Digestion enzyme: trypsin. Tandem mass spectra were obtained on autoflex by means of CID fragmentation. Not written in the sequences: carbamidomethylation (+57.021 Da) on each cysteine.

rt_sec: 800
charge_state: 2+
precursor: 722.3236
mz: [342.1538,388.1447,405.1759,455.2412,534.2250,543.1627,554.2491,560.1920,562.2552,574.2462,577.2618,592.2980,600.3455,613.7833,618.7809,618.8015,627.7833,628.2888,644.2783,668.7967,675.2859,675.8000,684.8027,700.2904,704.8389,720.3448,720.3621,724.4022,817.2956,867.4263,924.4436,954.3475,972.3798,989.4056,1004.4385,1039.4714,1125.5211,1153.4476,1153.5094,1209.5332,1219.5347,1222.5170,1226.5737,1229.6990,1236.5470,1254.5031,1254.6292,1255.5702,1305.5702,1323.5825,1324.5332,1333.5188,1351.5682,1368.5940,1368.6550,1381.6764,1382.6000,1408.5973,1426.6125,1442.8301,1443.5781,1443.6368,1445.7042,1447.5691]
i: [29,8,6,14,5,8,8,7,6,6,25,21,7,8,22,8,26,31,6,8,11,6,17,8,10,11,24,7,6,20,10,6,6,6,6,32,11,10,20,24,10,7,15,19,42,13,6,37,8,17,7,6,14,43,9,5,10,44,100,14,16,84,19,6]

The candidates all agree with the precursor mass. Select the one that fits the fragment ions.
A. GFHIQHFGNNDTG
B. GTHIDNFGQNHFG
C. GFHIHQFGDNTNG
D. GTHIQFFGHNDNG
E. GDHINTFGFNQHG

C.

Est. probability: 99%
Peak assignments: 342.1538 b3; 388.1447 y4-NH3; 405.1759 y4; 455.2412 b4; 560.1920 y6-NH3; 577.2618 b10++; 592.2980 b5; 618.7809 b11-H2O++; 627.7833 b11++; 628.2888 b11++ 13C; 675.8000 b12-H2O++; 684.8027 b12++; 720.3621 b6; 867.4263 b7; 924.4436 b8; 972.3798 y9-NH3; 989.4056 y9; 1039.4714 b9; 1125.5211 a10; 1153.5094 b10; 1222.5170 y11-NH3; 1236.5470 b11-H2O; 1351.5682 b12-NH3; 1368.5940 b12; 1443.6368 parent